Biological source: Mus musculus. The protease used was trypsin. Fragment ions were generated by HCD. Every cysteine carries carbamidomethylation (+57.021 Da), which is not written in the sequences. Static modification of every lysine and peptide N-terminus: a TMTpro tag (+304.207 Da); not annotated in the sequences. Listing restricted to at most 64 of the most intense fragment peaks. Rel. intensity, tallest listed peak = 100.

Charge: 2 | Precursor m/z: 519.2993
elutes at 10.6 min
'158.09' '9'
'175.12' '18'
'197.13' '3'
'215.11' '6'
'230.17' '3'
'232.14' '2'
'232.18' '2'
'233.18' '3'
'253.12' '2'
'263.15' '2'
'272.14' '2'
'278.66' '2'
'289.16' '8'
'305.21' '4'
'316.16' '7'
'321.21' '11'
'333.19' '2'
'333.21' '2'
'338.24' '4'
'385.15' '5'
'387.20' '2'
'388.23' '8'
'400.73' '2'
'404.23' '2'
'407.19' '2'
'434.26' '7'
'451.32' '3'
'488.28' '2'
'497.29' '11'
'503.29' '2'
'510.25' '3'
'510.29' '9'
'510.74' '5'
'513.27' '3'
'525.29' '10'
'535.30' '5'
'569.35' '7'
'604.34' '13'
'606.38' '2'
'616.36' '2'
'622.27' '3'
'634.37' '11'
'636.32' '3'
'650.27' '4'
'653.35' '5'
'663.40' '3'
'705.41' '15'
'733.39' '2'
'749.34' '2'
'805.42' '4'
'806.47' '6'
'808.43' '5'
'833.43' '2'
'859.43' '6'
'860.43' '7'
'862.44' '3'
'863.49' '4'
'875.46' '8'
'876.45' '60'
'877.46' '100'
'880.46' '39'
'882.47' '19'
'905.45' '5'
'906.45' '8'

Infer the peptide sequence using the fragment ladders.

Precursor: m/z 519.2993; charge: 2+; neutral mass: 1036.584 Da.

y ions: C-terminus first, starting mass water plus a proton (19.018):
y1 175.12: +156.10 = R
y2 232.14: +57.02 = G
y3 333.19: +101.05 = T
y4 404.23: +71.04 = A
y5 503.29: +99.06 = V
y6 604.34: +101.05 = T
Gap between the last y ion and the whole peptide (MH+): 433.25 = E with the terminal +304.21

From the N-terminus, the b series, with one proton (1.007) as its origin:
b1 434.26: +433.25 = E with the terminal +304.21
b2 535.30: +101.04 = T
b3 634.37: +99.07 = V
b4 705.41: +71.04 = A
b6 863.49: +158.08 = perhaps A + S, or G + T (order unknown)
Whole peptide (MH+, less water) minus the last b ion: 156.09 = R

It matches ETVATGR, which is 1036.584 Da by calculation.

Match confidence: high
Peaks accounted for: 175.12 [y1], 705.41 [b4], 604.34 [y6], 634.37 [b3], 510.29 [prec-H2O^2], 158.09 [y1-NH3], 434.26 [b1], 316.16 [y3-NH3], 215.11 [y2-NH3], 535.30 [b2], 863.49 [b6], 305.21 [cleaved tag], 232.14 [y2], 387.20 [y4-NH3], 503.29 [y5], 404.23 [y4], 616.36 [b3-H2O], 333.19 [y3], 606.38 [a3]